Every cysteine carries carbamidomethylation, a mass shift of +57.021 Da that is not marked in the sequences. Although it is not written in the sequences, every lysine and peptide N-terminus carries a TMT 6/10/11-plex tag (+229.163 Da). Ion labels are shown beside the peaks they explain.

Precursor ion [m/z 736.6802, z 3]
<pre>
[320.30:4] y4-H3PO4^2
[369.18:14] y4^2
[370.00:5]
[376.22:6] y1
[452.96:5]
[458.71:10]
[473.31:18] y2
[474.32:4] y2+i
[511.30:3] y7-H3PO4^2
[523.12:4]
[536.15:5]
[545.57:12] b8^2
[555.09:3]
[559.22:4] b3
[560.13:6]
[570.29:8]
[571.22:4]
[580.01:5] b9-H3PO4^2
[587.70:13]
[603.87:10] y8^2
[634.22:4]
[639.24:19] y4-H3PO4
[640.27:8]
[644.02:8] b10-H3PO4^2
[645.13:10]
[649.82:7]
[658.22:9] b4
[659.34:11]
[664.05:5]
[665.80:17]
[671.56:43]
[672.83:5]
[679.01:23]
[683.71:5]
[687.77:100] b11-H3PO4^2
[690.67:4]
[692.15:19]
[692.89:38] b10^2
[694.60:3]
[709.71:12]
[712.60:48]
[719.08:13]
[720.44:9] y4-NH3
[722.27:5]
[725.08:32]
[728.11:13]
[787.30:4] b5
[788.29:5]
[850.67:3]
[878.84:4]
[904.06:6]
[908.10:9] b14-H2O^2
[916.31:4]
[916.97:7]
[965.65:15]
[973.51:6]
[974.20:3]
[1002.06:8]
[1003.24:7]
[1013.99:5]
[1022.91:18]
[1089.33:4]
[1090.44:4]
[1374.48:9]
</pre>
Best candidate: ETVVESQSS[+79.9663]QSPS[+79.9663]PK
Chance of being right: 80%
Other possibilities: ETVVESQSSQS[+79.9663]PS[+79.9663]PK (15%)
Same sequence; the site is what is uncertain.
Precursor neutral mass: 2207.019 Da

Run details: Organism(s): Mus musculus. The study asks which genetic factors drive protein phosphorylation across genetically diverse mice. Heart, kidney and liver from one male and one female mouse of each of 58 Collaborative Cross strains were profiled for proteins, phosphopeptides and transcripts. Phosphorylation QTL were mapped and mediation analysis identified kinases and other regulators. Each run is a TMT multiplex of many mice. Sample conditions: strain: Collaborative Cross strains (mixed in multiplex); material: liver; treatment: fasted 6 hours; extract: Fe-NTA phosphopeptide enrichment; multiplexed samples: male and female mice of 58 Collaborative Cross strains plus pooled reference. Protein digestion was performed with trypsin. How were the ions fragmented? By CID. The fragment scans are low resolution (about ±0.5 m/z).